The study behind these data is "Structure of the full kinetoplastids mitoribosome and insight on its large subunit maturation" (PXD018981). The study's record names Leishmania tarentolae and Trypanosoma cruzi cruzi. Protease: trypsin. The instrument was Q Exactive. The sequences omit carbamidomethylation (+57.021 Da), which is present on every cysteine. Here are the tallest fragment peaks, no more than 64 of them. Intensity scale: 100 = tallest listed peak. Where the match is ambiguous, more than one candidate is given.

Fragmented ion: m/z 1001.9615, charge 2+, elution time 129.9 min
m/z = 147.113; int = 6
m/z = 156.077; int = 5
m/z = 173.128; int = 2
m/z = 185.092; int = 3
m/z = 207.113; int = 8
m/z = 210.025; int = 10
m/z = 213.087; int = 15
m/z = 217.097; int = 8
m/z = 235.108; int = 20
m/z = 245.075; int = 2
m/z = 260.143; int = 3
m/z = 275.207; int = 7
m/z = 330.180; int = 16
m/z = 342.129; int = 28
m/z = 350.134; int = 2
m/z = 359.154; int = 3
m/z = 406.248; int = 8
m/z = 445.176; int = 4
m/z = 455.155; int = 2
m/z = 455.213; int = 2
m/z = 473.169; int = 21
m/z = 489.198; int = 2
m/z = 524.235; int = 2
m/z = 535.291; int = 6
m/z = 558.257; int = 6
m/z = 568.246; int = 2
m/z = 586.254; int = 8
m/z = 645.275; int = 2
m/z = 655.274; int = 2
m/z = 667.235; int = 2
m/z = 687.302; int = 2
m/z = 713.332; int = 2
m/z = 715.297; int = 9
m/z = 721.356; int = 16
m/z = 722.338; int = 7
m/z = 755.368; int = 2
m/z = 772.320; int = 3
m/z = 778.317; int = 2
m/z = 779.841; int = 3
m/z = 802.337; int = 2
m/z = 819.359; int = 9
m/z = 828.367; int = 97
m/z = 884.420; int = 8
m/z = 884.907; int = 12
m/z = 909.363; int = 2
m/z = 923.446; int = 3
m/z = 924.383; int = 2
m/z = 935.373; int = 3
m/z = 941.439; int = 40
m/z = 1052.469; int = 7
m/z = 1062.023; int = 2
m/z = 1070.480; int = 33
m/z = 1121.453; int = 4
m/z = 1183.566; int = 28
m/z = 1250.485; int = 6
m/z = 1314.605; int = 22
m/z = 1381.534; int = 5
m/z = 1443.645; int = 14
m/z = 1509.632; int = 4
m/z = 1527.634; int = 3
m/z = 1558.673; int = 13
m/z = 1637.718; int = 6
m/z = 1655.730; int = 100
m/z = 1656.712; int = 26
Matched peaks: 147.113 = y1, 185.092 = int PD-CO, 207.113 = a2, 213.087 = int PD, 217.097 = b2-H2O, 235.108 = b2, 245.075 = int DE, 260.143 = int MK, 275.207 = y2, 330.180 = b3-H2O, 342.129 = int PDE, 350.134 = int EGY, 406.248 = y3, 455.213 = int IPDE, 473.169 = int PDEM, 489.198 = int DEML, 535.291 = y4, 586.254 = int PDEML, 715.297 = int PDEMLE, 721.356 = y6, 779.841 = y13++, 802.337 = b7-H2O, 819.359 = y14-H2O++, 828.367 = y14++, 884.420 = y7, 884.907 = y15++, 941.439 = y8, 1052.469 = y9-H2O, 1070.480 = y9, 1183.566 = y10, 1314.605 = y11, 1443.645 = y12, 1558.673 = y13, 1637.718 = y14-H2O, 1655.730 = y14
Ranked matches: {"FSIPDEMLEGYGEEMKK": 0.99}
Formula: C88H135N19O30S2
Precursor mass error: +1.0 ppm
Backbone bonds with an ion: 14 of 16
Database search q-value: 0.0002
Order not fixed by the main ion series: F1-S2, G12-E13